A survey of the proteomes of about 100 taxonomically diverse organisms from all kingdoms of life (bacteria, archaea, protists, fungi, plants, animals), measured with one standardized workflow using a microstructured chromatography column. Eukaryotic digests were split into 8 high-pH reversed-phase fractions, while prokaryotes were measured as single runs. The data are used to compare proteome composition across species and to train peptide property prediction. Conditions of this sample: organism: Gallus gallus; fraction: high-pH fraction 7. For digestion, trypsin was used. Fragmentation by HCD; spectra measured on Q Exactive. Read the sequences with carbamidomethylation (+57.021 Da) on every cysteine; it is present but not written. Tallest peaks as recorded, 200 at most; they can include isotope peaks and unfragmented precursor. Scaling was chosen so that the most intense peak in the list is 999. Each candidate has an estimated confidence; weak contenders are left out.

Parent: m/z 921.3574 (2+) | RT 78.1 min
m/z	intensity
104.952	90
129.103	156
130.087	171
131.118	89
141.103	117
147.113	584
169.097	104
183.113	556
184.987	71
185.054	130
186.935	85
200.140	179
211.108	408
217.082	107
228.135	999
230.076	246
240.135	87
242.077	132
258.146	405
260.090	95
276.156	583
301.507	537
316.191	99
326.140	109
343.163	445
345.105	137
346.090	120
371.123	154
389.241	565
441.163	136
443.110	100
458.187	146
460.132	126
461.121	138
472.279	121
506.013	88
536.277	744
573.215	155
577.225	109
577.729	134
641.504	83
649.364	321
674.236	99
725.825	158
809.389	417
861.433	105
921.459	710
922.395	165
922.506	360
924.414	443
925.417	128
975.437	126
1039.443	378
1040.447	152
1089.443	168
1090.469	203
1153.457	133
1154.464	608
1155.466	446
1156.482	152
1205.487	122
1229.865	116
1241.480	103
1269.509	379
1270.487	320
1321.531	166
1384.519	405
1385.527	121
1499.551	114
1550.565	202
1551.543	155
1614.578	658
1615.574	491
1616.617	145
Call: LNDDDDDDDCLM[Oxidation]IEK
Probability: 99%
Alternatives: none in contention
Mods: oxidation on M12; Matched intensity: 65%; Bond coverage: 13 of 14; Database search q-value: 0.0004; Organism: Gallus gallus; Precursor neutral mass: 1840.700 Da; Order not shown by the fragments: L1-N2
Fragment matches: y_1-H2O = 129.10, y_1-NH3 = 130.09, y_1 = 147.11, a_2 = 200.14, b_2-NH3 = 211.11, b_2 = 228.14, internal ND = 230.08, y_2-H2O = 258.15, y_2 = 276.16, b_3-NH3 = 326.14, b_3 = 343.16, internal NDD = 345.11, internal DDD = 346.09, y_3 = 389.24, b_4-NH3 = 441.16, b_4 = 458.19, internal NDDD = 460.13, y_4-CH4SO = 472.28, y_4 = 536.28, b_5 = 573.22, y_9++ = 577.73, y_5 = 649.36, y_6 = 809.39, y_7 = 924.41, y_7 iso1 = 925.42, y_8 = 1039.44, y_8 iso1 = 1040.45, y_9-CH4SO = 1090.47, y_9 = 1154.46, y_9 iso1 = 1155.47, y_10 = 1269.51, y_11 = 1384.52, y_11 iso1 = 1385.53, y_12 = 1499.55, y_13 = 1614.58, y_13 iso1 = 1615.57